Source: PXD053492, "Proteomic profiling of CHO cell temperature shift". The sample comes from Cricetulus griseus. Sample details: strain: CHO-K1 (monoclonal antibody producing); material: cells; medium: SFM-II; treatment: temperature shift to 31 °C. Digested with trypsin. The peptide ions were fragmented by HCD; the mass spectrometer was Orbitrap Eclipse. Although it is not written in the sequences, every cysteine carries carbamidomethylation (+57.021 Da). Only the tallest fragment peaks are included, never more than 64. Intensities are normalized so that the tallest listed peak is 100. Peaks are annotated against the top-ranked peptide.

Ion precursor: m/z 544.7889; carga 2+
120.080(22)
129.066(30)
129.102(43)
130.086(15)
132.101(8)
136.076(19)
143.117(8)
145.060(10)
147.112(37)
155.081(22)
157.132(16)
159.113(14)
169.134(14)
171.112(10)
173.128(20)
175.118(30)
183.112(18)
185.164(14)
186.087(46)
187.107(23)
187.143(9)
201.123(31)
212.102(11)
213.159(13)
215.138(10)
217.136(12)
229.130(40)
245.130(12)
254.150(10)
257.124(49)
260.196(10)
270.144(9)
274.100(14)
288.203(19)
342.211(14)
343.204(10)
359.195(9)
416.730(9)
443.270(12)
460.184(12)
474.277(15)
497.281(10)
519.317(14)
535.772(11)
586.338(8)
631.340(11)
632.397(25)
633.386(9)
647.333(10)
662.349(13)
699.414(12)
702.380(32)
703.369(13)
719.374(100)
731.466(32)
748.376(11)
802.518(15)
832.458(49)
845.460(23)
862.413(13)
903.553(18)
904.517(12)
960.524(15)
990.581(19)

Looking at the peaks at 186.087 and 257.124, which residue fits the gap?
A difference of 71.037 is observed; it matches alanine (A), residue mass 71.037.

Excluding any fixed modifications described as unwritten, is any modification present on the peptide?
No, there is none to report.

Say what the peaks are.
147.112  y1+ +K
260.196  y2+ +L
662.349  y5+ +CEL
719.374  y6+ +G
832.458  y7+ +I
416.730  y7++
960.524  y9+ +GA
129.066  b2+ +GA
186.087  b3+ +G
257.124  b4+ +A
129.102  y1-H2O+
130.086  y1-NH3+
229.130  a4+
460.184  IGCE internal

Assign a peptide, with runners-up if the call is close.
GAGAIGCELLK
Match probability: 99%
Alternatives: n/a

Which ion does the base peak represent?
The m/z 719.374 peak is y6+, meaning the last 6 residues (GCELLK), charge 1+.

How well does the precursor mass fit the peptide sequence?
Theoretical m/z = 544.7921, thus error = -5.8 ppm.